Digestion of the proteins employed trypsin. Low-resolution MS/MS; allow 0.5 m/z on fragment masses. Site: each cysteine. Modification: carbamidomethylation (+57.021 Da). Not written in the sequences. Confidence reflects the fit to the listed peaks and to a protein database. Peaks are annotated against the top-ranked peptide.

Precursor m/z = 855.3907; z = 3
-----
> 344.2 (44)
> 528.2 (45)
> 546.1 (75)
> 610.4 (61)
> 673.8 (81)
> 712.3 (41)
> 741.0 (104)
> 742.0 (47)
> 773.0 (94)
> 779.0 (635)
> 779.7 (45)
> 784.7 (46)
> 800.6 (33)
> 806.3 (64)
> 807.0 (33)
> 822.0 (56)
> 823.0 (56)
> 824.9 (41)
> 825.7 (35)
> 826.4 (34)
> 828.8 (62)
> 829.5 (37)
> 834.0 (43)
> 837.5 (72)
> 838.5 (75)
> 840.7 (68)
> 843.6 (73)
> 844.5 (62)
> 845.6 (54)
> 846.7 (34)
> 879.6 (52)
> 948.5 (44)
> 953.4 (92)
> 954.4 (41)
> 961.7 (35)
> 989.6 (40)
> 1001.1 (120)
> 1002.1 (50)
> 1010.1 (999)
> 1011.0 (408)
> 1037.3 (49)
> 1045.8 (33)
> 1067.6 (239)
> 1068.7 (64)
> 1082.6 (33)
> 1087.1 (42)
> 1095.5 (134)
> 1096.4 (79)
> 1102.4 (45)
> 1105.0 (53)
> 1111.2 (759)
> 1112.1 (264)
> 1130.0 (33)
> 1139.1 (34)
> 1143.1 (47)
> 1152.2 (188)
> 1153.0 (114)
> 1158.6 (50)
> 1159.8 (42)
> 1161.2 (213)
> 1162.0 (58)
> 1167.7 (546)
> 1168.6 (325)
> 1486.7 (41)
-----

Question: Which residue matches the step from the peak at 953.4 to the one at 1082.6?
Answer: A difference of 129.2 is observed; it matches glutamate (E), residue mass 129.0.

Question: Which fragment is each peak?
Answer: 344.2 (b3) | 528.2 (b5-H2O) | 546.1 (b5) | 610.4 (y10 2+) | 741.0 (y19 3+ or y12 2+) | 779.0 (y20 3+) | 806.3 (b14 2+) | 879.6 (y7-NH3) | 953.4 (y8) | 954.4 (y8 isotope) | 961.7 (y16 2+) | 1001.1 (y17-H2O 2+) | 1010.1 (y17 2+) | 1067.6 (y18 2+) | 1082.6 (y9) | 1095.5 (b19-H2O 2+) | 1111.2 (y19 2+) | 1152.2 (b20-H2O 2+) | 1161.2 (b20 2+) | 1167.7 (y20 2+)

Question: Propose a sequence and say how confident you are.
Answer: TEISDPSEHSFDHEGQFYTIPK (prob. 99%)

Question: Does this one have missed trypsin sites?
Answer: No.

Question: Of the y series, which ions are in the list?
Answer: y8, y9, y10, y16, y17, y18, y19 and y20.